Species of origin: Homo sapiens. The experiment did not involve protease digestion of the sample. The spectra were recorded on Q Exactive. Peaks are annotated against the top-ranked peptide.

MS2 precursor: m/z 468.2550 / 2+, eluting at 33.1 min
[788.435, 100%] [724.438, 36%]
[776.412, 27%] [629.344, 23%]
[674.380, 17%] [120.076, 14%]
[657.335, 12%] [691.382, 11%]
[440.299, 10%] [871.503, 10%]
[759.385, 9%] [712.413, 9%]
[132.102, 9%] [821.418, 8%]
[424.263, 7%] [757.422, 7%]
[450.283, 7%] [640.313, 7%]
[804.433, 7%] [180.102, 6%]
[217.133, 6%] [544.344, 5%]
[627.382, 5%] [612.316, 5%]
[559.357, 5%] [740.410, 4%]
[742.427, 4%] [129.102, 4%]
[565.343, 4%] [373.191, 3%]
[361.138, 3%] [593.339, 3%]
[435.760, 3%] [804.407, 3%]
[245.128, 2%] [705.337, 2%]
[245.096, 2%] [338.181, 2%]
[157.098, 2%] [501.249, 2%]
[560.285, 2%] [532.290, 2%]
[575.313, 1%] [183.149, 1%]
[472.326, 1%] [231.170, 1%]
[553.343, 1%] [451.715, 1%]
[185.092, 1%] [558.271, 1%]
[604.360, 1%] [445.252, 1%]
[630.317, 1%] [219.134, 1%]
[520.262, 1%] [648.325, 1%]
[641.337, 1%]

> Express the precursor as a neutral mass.
In daltons, 934.495, from (m/z − 1.00728) × 2.

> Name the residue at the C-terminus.
Leucine or isoleucine [L/I].

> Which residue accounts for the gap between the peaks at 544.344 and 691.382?
The observed gap, 147.038, agrees with the residue mass of methionine (M) with oxidation, 147.035.

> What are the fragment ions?
132.102 is y1, 217.133 is a2, 231.170 is y2, 245.128 is b2, 373.191 is int PM[Oxidation]K, 501.249 is int PM[Oxidation]KQ, 520.262 is b4, 544.344 is y5, 558.271 is int PM[Oxidation]KQG, 627.382 is y6-CH4SO, 641.337 is b6-CH4SO, 648.325 is b5, 657.335 is int PM[Oxidation]KQGV, 691.382 is y6, 705.337 is b6, 724.438 is y7-CH4SO, 740.410 is b7-CH4SO, 776.412 is a7, 788.435 is y7, 804.407 is b7

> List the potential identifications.
FPM[Oxidation]KQGVL (high, 99%)

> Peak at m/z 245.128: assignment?
m/z 245.128 is assigned as b2, that is, the first 2 residues (FP), charge 1+.

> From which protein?
Small ribosomal subunit protein eS6 (RPS6, P62753), residues 61 to 68.

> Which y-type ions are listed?
y1, y2, y5, y6 and y7.

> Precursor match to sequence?
The computed m/z is 468.2546; the error is therefore +0.9 ppm.